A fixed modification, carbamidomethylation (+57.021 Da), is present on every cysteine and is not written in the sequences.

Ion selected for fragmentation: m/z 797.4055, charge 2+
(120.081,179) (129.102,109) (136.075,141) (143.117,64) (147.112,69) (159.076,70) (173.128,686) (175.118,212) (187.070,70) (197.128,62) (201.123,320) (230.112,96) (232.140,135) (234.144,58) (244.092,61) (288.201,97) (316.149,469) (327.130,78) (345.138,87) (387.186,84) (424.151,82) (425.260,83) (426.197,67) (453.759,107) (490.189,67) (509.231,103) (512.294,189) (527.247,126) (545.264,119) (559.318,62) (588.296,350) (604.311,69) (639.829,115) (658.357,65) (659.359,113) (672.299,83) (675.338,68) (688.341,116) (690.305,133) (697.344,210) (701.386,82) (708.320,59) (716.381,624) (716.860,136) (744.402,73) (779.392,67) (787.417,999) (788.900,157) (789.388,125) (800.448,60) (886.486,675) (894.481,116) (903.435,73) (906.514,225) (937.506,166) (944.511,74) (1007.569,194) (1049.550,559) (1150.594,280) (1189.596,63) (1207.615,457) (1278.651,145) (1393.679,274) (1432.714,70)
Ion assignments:
175.118,y1
288.201,y2
425.260,y3
512.294,y4
659.359,y5
716.381,y6
787.417,y7
886.486,y8
1049.550,y9
1150.594,y10
1207.615,y11
604.311,y11++
1278.651,y12
639.829,y12++
1393.679,y13
697.344,y13++
201.123,b2
316.149,b3
387.186,b4
708.320,b7
1189.596,y11-H2O
688.341,y13-H2O++
426.197,b5-H2O
527.247,b6-H2O
690.305,b7-H2O
173.128,a2
159.076,internal-GT
187.070,internal-DA
230.112,internal-AGT
244.092,internal-DAG
345.138,internal-DAGT
120.081,imm(F)
136.075,imm(Y)
Potential peptides:
#1 SIDAGTYVAGFSHLR	0.99
Error: +1.1 ppm | Intensity explained: 71% | Backbone bonds with an ion: 13 of 14 | Cleavage: one end was not made by the enzyme | Order not fixed by the main ion series: S1-I2

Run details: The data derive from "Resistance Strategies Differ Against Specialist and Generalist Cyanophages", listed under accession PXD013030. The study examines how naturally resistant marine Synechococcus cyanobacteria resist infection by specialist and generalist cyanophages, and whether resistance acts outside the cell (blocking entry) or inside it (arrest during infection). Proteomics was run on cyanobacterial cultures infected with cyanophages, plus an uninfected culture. Conditions of this sample: organism: Synechococcus; treatment: cyanophage infection. Digestion of the proteins employed trypsin. Spectra from Q Exactive, fragmentation method HCD.